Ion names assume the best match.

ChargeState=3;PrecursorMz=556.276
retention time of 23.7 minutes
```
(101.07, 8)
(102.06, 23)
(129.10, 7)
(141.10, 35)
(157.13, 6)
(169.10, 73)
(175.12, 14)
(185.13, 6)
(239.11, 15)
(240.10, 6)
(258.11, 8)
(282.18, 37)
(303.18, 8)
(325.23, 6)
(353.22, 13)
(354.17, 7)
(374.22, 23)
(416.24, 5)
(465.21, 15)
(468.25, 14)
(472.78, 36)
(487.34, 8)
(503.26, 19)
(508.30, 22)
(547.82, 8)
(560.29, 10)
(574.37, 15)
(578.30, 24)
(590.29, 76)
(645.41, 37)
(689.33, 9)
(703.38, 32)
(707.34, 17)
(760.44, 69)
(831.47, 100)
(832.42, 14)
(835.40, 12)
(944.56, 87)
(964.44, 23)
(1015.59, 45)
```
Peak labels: y_1 +R 175.12, y_3 +AG 303.18, y_4 +A 374.22, y_5 +E 503.26, y_6 +S 590.29, y_7 +L 703.38, y_8 +E 832.42, b_2 +HT 239.11, b_4 +PE 465.21, b_5 +I 578.30, b_6 +E 707.34, b_6++ 354.17, b_7 +Q 835.40, b_8 +E 964.44, b_5-H2O 560.29, b_6-H2O 689.33, imm. Q 101.07, imm. E 102.06
Putative peptide: HTPEIEQELSEAAGR (confident, 99%)
Modified residues: none | Chemical formula: C69H111N21O27 | Explained intensity: 35% | Bond coverage: 11 of 14 | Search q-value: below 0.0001 | Precursor neutral mass: 1665.806 Da

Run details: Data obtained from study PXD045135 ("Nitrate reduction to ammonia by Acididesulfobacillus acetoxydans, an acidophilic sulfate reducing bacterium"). Organism of origin: Acididesulfobacillus acetoxydans. The digest was prepared with trypsin. These are HCD spectra acquired on Orbitrap Exploris 480.